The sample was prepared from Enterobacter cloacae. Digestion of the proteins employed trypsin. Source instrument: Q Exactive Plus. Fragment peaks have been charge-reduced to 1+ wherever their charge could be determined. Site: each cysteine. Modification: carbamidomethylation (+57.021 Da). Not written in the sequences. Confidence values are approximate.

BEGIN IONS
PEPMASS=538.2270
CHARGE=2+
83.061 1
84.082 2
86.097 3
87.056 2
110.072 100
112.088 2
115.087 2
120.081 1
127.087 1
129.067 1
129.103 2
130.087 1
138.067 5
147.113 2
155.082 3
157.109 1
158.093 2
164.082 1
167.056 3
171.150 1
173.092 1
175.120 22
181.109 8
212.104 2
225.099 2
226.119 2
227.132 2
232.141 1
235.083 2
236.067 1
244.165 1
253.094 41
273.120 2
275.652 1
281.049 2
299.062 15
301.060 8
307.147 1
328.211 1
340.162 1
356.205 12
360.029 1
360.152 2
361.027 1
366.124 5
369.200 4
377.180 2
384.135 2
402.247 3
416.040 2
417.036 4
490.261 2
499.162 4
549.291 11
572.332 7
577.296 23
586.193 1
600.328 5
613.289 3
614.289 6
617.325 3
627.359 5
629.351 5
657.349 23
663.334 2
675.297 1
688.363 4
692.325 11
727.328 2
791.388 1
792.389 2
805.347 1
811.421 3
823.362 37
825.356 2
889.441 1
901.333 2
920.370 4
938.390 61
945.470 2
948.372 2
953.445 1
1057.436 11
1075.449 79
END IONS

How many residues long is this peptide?
Its length is 9 residues.

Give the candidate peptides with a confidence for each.
HDMDSLSDR
Estimated confidence: 99%
Close rivals: nothing close

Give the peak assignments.
110.072 [H immonium] | 1075.449 [parent+] | 938.390 [y8+] | 253.094 [b2+] | 823.362 [y7+] | 577.296 [y5+] | 175.120 [y1+] | 692.325 [y6+] | 366.124 [b3-H2O+] | 499.162 [b4+] | 86.097 [L/I immonium] | 901.333 [b8+] | 273.120 [y2-NH3+] | 158.093 [y1-NH3+] | 235.083 [b2-H2O+] | 112.088 [R-NH3 immonium] | 377.180 [y3+] | 490.261 [y4+] | 225.099 [a2+] | 384.135 [b3+] | 360.152 [y3-NH3+] | 157.109 [y1-H2O+] | 675.297 [y6-NH3+] | 586.193 [b5+] | 805.347 [y7-H2O+]

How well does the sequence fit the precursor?
Using the theoretical m/z of 538.2273, one obtains an error of -0.5 ppm.

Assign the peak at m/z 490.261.
Peak at m/z 490.261, assigned y4+: the last 4 residues (LSDR), charge 1+.